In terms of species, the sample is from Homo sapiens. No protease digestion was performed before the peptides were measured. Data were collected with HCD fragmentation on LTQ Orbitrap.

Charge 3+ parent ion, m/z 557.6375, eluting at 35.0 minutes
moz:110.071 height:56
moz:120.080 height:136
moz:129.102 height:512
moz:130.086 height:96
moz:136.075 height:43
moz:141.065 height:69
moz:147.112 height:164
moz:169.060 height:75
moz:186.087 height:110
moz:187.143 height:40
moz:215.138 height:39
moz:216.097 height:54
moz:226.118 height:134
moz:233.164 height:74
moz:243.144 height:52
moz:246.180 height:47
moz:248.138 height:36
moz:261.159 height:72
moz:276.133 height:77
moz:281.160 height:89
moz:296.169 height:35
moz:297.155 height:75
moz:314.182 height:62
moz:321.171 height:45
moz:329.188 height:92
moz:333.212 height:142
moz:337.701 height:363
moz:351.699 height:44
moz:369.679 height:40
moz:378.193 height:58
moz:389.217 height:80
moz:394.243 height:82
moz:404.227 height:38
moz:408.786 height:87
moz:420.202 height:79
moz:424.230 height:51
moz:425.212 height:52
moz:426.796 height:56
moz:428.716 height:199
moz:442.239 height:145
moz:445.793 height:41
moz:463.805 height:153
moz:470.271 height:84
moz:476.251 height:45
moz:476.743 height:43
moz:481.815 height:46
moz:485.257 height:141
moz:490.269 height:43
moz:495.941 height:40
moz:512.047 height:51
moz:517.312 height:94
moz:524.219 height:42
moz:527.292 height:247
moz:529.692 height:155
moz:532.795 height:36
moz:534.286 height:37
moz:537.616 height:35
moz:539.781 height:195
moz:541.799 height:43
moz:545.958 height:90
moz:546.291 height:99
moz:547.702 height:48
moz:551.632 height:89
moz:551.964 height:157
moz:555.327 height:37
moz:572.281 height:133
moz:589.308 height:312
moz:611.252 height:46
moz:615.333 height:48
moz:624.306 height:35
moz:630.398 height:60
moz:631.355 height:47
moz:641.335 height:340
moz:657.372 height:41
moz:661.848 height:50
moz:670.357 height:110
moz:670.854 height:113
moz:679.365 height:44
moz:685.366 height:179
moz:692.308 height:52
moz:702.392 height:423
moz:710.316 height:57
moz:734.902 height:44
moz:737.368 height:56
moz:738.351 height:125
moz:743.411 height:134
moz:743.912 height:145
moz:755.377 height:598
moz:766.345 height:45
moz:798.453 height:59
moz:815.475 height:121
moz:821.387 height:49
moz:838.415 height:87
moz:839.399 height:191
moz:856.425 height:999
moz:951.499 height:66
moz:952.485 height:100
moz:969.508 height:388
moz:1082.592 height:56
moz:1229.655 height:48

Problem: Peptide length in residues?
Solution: Number of residues: 15.

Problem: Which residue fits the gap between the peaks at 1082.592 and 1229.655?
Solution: The gap amounts to 147.063; the matching residue is phenylalanine (F) at residue mass 147.068.

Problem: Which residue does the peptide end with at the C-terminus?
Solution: That is lysine (K).

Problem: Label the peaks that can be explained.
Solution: 147.112 y1+ +K, 246.180 y2+ +V, 333.212 y3+ +S, 470.271 y4+ +H, 527.292 y5+ +G, 641.335 y6+ +N, 321.171 y6++, 755.377 y7+ +N, 378.193 y7++, 856.425 y8+ +T, 428.716 y8++, 969.508 y9+ +L, 485.257 y9++, 1082.592 y10+ +L, 541.799 y10++, 1229.655 y11+ +F, 615.333 y11++, 679.365 y12++ +Q, 743.411 y13++ +K, 495.941 y13+++, 186.087 b2+ +AN, 314.182 b3+ +K, 442.239 b4+ +Q, 589.308 b5+ +F, 702.392 b6+ +L, 351.699 b6++, 815.475 b7+ +L, 129.102 y1-H2O+, 130.086 y1-NH3+, 624.306 y6-NH3+, 737.368 y7-H2O+, 738.351 y7-NH3+, 369.679 y7-NH3++, 838.415 y8-H2O+, 839.399 y8-NH3+, 420.202 y8-NH3++, 951.499 y9-H2O+, 952.485 y9-NH3+, 476.251 y9-H2O++, 476.743 y9-NH3++, 532.795 y10-H2O++, 670.357 y12-H2O++, 670.854 y12-NH3++, 734.902 y13-NH3++, 169.060 b2-NH3+, 296.169 b3-H2O+, 297.155 b3-NH3+, 424.230 b4-H2O+, 425.212 b4-NH3+, 572.281 b5-NH3+, 685.366 b6-NH3+, 798.453 b7-NH3+, 551.632 parent-H2O+++, 551.964 parent-NH3+++, 187.143 int(LT-CO), 215.138 int(LT), 216.097 int(TN), 233.164 int(FL-CO), 243.144 int(NK), 248.138 int(QF-CO), 261.159 int(FL), 276.133 int(QF), 389.217 int(QFL), 404.227 int(KQF), 517.312 int(KQFL), 110.071 imm H, 120.080 imm F, 743.912 y13++ M+1

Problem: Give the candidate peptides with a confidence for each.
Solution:
#1 ANKQFLLTNNGHSVK [near certain]